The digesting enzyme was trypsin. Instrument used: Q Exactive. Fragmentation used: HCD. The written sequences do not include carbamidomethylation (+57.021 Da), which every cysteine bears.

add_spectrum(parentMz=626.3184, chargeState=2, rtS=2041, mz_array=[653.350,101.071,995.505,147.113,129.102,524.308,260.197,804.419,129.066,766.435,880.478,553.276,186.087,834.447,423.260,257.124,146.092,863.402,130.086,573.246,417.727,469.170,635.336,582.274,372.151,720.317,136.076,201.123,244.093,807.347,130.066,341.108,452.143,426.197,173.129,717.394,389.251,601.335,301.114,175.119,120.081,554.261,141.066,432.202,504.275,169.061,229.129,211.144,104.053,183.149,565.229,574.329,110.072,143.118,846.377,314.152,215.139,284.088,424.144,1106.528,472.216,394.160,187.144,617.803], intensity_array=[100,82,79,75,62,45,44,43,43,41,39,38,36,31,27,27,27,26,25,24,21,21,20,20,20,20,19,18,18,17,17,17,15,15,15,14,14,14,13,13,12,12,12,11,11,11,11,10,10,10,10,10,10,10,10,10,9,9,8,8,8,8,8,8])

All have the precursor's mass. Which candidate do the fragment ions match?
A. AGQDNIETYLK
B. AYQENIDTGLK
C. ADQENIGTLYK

Answer A: AGQDNIETYLK. For the b and y ions, the match counts are 11 for A, 2 for B and 3 for C.

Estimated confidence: 90%
Interpreted peaks: 101.071 = a2, 129.066 = b2, 129.102 = y1-H2O, 130.086 = y1-NH3, 136.076 = imm Y, 147.113 = y1, 186.087 = GQ internal, 229.129 = a3, 244.093 = QD internal, 257.124 = b3, 260.197 = y2, 301.114 = GQD internal, 372.151 = b4, 394.160 = ETY internal, 423.260 = y3, 469.170 = b5-NH3, 524.308 = y4, 553.276 = y9-H2O^2, 617.803 = p-NH3^2, 635.336 = y5-H2O, 653.350 = y5, 766.435 = y6, 880.478 = y7, 995.505 = y8, 1106.528 = y9-NH3